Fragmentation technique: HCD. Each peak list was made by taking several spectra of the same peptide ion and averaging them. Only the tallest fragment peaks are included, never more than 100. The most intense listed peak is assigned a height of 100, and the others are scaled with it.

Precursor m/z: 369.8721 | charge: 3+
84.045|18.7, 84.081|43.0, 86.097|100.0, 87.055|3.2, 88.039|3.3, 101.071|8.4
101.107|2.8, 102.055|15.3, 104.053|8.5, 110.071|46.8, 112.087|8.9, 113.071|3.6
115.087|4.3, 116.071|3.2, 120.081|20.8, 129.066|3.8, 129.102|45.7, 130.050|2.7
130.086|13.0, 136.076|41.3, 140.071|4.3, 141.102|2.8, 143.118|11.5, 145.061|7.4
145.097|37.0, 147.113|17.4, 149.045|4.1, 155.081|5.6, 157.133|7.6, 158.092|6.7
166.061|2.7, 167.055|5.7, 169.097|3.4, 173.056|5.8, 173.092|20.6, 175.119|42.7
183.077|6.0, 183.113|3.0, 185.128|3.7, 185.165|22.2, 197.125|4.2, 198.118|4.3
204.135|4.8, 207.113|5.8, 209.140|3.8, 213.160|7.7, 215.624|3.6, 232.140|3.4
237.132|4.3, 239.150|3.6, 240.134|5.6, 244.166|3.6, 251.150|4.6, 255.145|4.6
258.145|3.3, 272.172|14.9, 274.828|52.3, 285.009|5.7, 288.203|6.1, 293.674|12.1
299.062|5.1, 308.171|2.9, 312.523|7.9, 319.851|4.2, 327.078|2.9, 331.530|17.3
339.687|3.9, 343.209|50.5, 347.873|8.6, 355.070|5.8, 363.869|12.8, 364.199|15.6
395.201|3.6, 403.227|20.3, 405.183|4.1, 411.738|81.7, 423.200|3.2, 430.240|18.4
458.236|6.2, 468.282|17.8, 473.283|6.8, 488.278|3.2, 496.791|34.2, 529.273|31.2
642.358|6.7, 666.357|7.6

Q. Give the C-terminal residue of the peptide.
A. R, arginine.

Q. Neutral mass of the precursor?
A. By the relation M = (m/z − 1.00728) × 3, M is 1106.594 Da.

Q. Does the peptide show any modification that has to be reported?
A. Yes. Modification entry: deamidation on N1.

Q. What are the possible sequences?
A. N[Deamidated]GLHVRPASR 0.99

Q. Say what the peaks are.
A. imm L/I at 86.097, a1 at 88.039, imm H at 110.071, imm R-NH3 at 112.087, PA-CO internal at 141.102, a2 at 145.061, y1-NH3 at 158.092, PA internal at 169.097, b2 at 173.056, y1 at 175.119, y4-NH3 2+ at 207.113, HV-CO internal at 209.140, y4 2+ at 215.624, HV internal at 237.132, LH internal at 251.150, a3 at 258.145, y7 3+ at 274.828, y5 2+ at 293.674, GLH internal at 308.171, y8 3+ at 312.523, y9 3+ at 331.530, b6 2+ at 339.687, y6 2+ at 343.209, prec-H2O 3+ at 363.869, prec-NH3 3+ at 364.199, a4 at 395.201, y7-NH3 2+ at 403.227, y7 2+ at 411.738, b4 at 423.200, y4 at 430.240, y8 2+ at 468.282, y9-NH3 2+ at 488.278, y9 2+ at 496.791